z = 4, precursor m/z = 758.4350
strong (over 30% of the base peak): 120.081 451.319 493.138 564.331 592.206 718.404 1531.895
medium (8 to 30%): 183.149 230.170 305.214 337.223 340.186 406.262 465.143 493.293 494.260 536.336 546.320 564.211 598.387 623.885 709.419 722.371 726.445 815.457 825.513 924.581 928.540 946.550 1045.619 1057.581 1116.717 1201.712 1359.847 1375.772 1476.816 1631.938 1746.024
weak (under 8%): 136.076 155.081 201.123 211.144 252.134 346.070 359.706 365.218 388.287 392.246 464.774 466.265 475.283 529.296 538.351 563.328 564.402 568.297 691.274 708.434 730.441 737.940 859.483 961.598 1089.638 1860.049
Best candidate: [+304.2071]-STAPGPLELDLTGDLESFK[+304.2071]K[+304.2071] (confidence 98%)
Precursor error: +0.1 ppm; Matched intensity: 51%; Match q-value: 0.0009; Measured neutral mass: 3029.711 Da; Peptide ends: one end was not made by the enzyme; Residues the ladder does not order: P4-G5, L9-D10, L11-T12, E16-K19
Marked peaks:
451.319,y1
623.885,y5^2
1359.847,y6
737.940,y7^2
1531.895,y8
1746.024,y10
392.246,b1
493.293,b2
564.331,b3
718.404,b5
815.457,b6
928.540,b7
1057.581,b8
475.283,b2-H2O
546.320,b3-H2O
536.336,a3
155.081,int. PG
183.149,int. PL-CO
211.144,int. PL
252.134,int. PGP
340.186,int. PLE
365.218,int. PGPL
494.260,int. PGPLE
568.297,int. PLELD
120.081,F immonium
305.214,tag ion

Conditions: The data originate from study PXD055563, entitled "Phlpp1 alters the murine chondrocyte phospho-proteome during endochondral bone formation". Species of origin: Mus musculus. Digestion of the proteins employed trypsin. Instrument for these spectra: Orbitrap Fusion Lumos.